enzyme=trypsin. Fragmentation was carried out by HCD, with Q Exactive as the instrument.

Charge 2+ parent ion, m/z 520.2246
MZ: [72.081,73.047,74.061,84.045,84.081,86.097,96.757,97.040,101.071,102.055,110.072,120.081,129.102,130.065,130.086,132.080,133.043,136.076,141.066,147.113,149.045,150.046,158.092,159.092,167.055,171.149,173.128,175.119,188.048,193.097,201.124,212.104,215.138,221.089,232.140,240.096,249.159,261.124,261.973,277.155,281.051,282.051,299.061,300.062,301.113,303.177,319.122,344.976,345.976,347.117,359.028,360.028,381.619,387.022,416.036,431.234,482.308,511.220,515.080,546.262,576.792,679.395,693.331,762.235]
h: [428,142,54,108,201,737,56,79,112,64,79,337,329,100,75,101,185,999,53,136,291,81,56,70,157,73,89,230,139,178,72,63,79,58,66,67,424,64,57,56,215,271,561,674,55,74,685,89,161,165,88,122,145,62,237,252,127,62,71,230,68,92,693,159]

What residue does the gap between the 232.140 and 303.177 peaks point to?
A difference of 71.037 is observed; it matches alanine (A), residue mass 71.037.

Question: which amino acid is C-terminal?
Arginine (R).

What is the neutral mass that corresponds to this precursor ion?
1038.435 Da = 2 × (m/z − 1.00728).

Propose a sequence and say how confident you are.
C(cam)WFDQAGR
Probability correct: 99%

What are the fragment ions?
imm(Q-17) = 84.045 | imm(Q) = 101.071 | imm(F) = 120.081 | a1 = 133.043 | y1-17 = 158.092 | imm(W) = 159.092 | y1 = 175.119 | y2 = 232.140 | y3 = 303.177 | a2 = 319.122 | b2 = 347.117 | y4 = 431.234 | precursor-18^2 = 511.220 | y5 = 546.262 | y6 = 693.331

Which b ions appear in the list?
b2.

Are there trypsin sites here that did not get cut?
None were missed.

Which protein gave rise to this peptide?
60S ribosomal protein L13 (TRIADDRAFT_37040, B3RIP5, Trichoplax adhaerens), residues 24 to 31.